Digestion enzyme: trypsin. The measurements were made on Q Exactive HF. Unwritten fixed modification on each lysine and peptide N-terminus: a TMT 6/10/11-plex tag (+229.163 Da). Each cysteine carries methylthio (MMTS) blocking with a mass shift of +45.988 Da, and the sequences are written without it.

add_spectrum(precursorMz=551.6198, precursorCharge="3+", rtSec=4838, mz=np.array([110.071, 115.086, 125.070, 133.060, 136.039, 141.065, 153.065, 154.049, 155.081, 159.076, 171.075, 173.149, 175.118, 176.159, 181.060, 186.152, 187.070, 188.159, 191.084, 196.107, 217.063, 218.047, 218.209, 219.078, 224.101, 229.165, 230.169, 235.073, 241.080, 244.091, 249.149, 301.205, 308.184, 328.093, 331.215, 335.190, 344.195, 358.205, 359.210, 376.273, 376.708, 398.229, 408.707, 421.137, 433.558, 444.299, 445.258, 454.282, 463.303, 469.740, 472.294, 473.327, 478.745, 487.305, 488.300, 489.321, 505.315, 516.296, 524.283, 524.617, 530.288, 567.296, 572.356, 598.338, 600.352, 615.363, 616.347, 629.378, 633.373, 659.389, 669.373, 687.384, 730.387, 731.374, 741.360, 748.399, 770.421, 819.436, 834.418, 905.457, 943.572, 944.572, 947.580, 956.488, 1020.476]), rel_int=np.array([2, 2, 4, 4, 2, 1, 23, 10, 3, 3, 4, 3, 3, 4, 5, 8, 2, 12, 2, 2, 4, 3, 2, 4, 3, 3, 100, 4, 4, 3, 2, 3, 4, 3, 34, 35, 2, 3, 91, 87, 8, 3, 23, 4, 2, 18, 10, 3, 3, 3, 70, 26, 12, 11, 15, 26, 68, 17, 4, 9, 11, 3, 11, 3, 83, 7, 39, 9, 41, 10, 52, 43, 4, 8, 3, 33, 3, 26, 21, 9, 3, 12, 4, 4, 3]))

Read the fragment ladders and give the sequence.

The neutral mass calculated from the precursor m/z 551.6198 and charge 3+ is 1651.838 Da.

Reading from the C-terminal end, the y series starts at water plus a proton (19.018):
y1 376.273: +357.255 = K(+229.16)
y2 505.315: +129.042 = E
y3 633.373: +128.058 = Q
y4 748.399: +115.026 = D
y5 819.436: +71.037 = A
Between the last y ion and the whole peptide (MH+): 833.41 = an unresolved gap

Series: b; read from: N-terminus; start: a proton (1.007):
b1 359.210: +358.203 = E with the terminal +229.16
b2 472.294: +113.084 = L/I
b3 600.352: +128.058 = Q
b4 687.384: +87.032 = S
b5 834.418: +147.034 = M(+15.99)
b6 905.457: +71.039 = A
b7 1020.476: +115.019 = D
Interval from the last b ion to the full peptide (MH+ less H2O): 614.36 = an unresolved gap

Match: ELQSM[Oxidation]ADQEK, calculated mass 1651.849 Da. Note that the steps do not separate L from I.

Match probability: 99%
What each peak is: 376.27: y1, 505.32: y2, 633.37: y3, 748.40: y4, 819.44: y5, 359.21: b1, 472.29: b2, 600.35: b3, 687.38: b4, 834.42: b5, 905.46: b6, 1020.48: b7, 487.31: y2-H2O, 615.36: y3-H2O, 616.35: y3-NH3, 308.18: y3-H2O++, 730.39: y4-H2O, 731.37: y4-NH3, 454.28: b2-H2O, 669.37: b4-H2O, 770.42: b5-CH4SO, 956.49: b7-CH4SO, 331.22: a1, 444.30: a2, 572.36: a3, 659.39: a4, 530.29: prec-CH4SO+++, 159.08: internal AD-CO, 187.07: internal AD, 191.08: internal M[Oxidation]A-CO, 217.06: internal SM[Oxidation]-H2O, 219.08: internal M[Oxidation]A, 235.07: internal SM[Oxidation], 244.09: internal DQ, 421.14: internal SM[Oxidation]AD, 230.17: tag ion